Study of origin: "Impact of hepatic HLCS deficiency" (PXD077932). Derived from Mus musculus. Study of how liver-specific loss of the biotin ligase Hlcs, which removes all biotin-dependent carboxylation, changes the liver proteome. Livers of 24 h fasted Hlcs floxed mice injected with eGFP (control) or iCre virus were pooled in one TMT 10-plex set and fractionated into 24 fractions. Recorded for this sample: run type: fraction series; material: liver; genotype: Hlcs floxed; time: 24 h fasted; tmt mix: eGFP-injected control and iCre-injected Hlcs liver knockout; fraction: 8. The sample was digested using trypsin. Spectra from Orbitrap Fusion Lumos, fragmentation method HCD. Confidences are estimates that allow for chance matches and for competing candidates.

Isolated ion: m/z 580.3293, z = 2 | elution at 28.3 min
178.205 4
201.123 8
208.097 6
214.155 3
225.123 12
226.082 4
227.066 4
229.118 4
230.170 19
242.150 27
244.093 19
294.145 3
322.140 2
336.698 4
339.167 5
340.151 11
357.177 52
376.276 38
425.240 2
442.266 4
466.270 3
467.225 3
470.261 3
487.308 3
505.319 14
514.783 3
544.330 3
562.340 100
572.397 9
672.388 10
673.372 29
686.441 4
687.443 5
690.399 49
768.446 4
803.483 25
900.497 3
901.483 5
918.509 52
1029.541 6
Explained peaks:
y1	376.28
y2	505.32
y3	562.34
y4	690.40
y5	803.48
y6	918.51
b2	242.15
b3	357.18
b4	470.26
y2-H2O	487.31
y3-H2O	544.33
y4-H2O	672.39
y4-NH3	673.37
y4-H2O++	336.70
y6-H2O	900.50
y6-NH3	901.48
y7-NH3	1029.54
y7-H2O++	514.78
b2-NH3	225.12
b3-H2O	339.17
b3-NH3	340.15
a2	214.16
a4	442.27
int DL-CO	201.12
int DL	229.12
int QD	244.09
whole tag	230.17
Proposed peptide: LQDLQGEK[TMT6plex]
Certainty: confident
Could also be: none
PTMs: a TMT 6/10/11-plex tag on K8
Chemical formula: C47[13C]4H87N12[15N]O17
Protein match: Protein diaphanous homolog 1 (Diaph1, O08808)
Protein positions: 504-511
Protein's organism: Mus musculus
Observed mass: 1158.644 Da